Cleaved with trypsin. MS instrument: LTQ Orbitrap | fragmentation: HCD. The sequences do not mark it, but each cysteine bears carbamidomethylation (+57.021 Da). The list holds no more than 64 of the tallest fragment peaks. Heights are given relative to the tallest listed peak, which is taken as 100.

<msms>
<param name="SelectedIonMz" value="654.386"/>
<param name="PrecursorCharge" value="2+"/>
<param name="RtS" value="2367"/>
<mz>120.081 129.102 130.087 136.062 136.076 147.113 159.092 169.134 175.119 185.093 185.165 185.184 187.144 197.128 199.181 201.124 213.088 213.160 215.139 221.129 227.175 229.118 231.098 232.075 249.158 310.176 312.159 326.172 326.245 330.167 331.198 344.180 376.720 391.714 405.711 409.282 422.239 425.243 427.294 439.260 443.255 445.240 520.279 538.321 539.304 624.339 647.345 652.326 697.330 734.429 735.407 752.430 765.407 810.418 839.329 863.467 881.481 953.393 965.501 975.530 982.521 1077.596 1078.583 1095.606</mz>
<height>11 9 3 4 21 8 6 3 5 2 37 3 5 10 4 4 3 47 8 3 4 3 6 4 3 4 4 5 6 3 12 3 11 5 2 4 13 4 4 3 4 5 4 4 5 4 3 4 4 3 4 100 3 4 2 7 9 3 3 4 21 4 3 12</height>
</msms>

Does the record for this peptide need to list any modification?
No modification to report.

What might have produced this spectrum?
1. VLLTEPPLNPSK: high

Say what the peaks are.
129.102 (y1-H2O), 130.087 (y1-NH3), 147.113 (y1), 185.093 (int(PS)), 185.165 (a2), 187.144 (int(LT-CO)), 197.128 (int(LT-H2O)), 199.181 (int(LL-CO)), 213.088 (int(TE-H2O)), 213.160 (b2), 215.139 (int(LT)), 227.175 (int(LL)), 231.098 (int(TE)), 326.172 (int(LTE-H2O)), 326.245 (b3), 331.198 (y3), 344.180 (int(LTE)), 376.720 (y7²⁺), 409.282 (b4-H2O), 422.239 (int(PPLN)), 427.294 (b4), 445.240 (y4), 538.321 (b5-H2O), 539.304 (y10-H2O²⁺), 734.429 (y7-H2O), 735.407 (y7-NH3), 752.430 (y7), 863.467 (y8-H2O), 881.481 (y8), 965.501 (y9-NH3), 982.521 (y9), 1077.596 (y10-H2O), 1078.583 (y10-NH3), 1095.606 (y10)

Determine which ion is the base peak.
For m/z 752.430, the assignment is y7: the last 7 residues (PPLNPSK), charge 1+.

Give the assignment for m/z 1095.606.
The signal at m/z 1095.606 is annotated y10: the last 10 residues (LTEPPLNPSK), charge 1+.